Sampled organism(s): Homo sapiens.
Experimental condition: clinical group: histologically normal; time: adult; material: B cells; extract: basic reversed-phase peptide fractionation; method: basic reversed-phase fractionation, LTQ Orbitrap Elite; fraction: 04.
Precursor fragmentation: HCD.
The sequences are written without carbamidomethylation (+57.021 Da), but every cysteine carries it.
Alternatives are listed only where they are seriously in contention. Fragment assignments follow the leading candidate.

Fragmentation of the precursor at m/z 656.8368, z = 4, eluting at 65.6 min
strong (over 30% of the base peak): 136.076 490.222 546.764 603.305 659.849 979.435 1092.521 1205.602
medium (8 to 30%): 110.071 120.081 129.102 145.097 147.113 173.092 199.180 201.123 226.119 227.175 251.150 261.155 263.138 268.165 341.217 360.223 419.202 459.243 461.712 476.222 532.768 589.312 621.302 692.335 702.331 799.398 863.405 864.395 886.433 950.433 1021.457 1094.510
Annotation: [(147.113, "y1"), (261.155, "y2"), (360.223, "y3"), (621.302, "y5"), (692.335, "y6"), (863.405, "y8"), (950.433, "y9"), (251.150, "b2"), (459.243, "b4"), (702.331, "b6"), (461.712, "b8^2"), (979.435, "b9"), (490.222, "b9^2"), (1092.521, "b10"), (546.764, "b10^2"), (1205.602, "b11"), (603.305, "b11^2"), (659.849, "b12^2"), (129.102, "y1-H2O"), (886.433, "y9-CH4SO"), (145.097, "int AT-CO"), (173.092, "int AT"), (199.180, "int LL-CO"), (227.175, "int LL"), (341.217, "int GGLL"), (110.071, "immonium H"), (136.076, "immonium Y")]
Assignment: LHHAQDYGGLLLLATASGNANM[Oxidation]VNK, 0.99
Mods: oxidation on M22
Elemental formula: C113H182N34O36S
Calculated mass: 2623.3177 Da
Mass error: +0.2 ppm
Backbone bonds with an ion: 15 of 24
Protein: Coatomer subunit beta' (COPB2, P35606)
Residues: 690-714
Protein's organism: Homo sapiens
Observed mass: 2623.318 Da
Order taken from the database: L1-H2, H3-A4, Q5-D6, Y7-G8, L13-A16, G18-N19, N21-M22